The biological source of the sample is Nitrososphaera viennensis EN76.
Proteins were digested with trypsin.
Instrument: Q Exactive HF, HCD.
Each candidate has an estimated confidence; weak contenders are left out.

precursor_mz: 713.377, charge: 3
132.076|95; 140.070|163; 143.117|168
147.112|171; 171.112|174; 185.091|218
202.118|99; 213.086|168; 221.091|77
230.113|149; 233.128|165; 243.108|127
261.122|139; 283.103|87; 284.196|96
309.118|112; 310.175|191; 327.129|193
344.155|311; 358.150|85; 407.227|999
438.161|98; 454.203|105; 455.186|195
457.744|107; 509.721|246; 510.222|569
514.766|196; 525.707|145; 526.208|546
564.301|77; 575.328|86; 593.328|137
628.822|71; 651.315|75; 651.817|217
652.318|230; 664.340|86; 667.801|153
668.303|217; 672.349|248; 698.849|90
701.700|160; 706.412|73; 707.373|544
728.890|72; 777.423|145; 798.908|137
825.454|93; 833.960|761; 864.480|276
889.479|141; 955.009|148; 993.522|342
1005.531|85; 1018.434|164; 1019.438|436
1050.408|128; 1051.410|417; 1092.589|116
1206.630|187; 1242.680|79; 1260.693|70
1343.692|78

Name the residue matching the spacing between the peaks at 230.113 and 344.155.
The interval measures 114.042 and matches asparagine (N), residue mass 114.043.

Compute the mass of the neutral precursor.
With 1.00728 as the proton mass, (m/z − 1.00728) × 3 = 2137.109 Da.

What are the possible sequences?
{"QTNQPLLHNVEGTLSVPYK": "99%"}

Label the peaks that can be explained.
147.11: y1
202.12: a2
213.09: b2-NH3
230.11: b2
233.13: internal PY-CO
243.11: internal NQ
261.12: internal PY
310.18: y2
327.13: b3-NH3
344.16: b3
407.23: y3
454.20: b4-H2O
455.19: b4-NH3
457.74: b8-H2O 2+
514.77: b9-H2O 2+
564.30: b10-H2O 2+
575.33: internal PLLHN
593.33: y5
628.82: b11-H2O 2+
664.34: b6-H2O
672.35: y12 2+
706.41: y6
707.37: precursor-H2O 3+
728.89: y13 2+
777.42: b7-H2O
825.45: y15-NH3 2+
833.96: y15 2+
864.48: y8
889.48: y16-NH3 2+
955.01: y17 2+
993.52: y9
1005.53: y18 2+
1092.59: y10
1206.63: y11
1343.69: y12

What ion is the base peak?
The annotation at m/z 407.227 is y3, which stands for the last 3 residues (PYK), charge 1+.